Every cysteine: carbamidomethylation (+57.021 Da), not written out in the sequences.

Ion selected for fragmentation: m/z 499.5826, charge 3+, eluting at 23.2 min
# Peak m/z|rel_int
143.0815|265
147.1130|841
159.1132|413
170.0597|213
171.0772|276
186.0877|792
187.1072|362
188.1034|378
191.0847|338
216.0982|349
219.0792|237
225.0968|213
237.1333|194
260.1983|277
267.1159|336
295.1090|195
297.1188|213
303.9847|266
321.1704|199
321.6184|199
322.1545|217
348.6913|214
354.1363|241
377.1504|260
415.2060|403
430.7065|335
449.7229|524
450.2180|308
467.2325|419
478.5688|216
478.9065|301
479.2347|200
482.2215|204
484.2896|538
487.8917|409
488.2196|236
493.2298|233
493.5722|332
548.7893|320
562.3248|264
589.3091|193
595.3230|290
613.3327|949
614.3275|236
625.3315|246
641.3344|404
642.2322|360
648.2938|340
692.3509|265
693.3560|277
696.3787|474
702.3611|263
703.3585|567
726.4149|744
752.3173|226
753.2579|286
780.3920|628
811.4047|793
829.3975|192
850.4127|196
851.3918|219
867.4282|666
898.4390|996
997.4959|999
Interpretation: NTGQVPAHDDTTIK
Confidence in the match: 0.99
Chemical formula: C62H101N19O24; Calculated mass: 1495.7267 Da; Share of listed intensity explained: 24%; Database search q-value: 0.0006; Protein: KN motif and ankyrin repeat domain-containing protein 2 (KANK2, Q1LZH7); Residues the ladder does not order: N1-T2, G3-Q4, P6-A7, D9-T12
Fragment assignments:
147.1130 y1
188.1034 a2
216.0982 b2
260.1983 y2
415.2060 y7++
493.5722 parent-H2O+++
548.7893 y10++
641.3344 y12++
692.3509 y6
811.4047 y7-H2O
829.3975 y7
997.4959 y9

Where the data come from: The analysed material came from Bos taurus. Protease for the digest: trypsin. Fragment spectra were generated by HCD and measured on Q Exactive.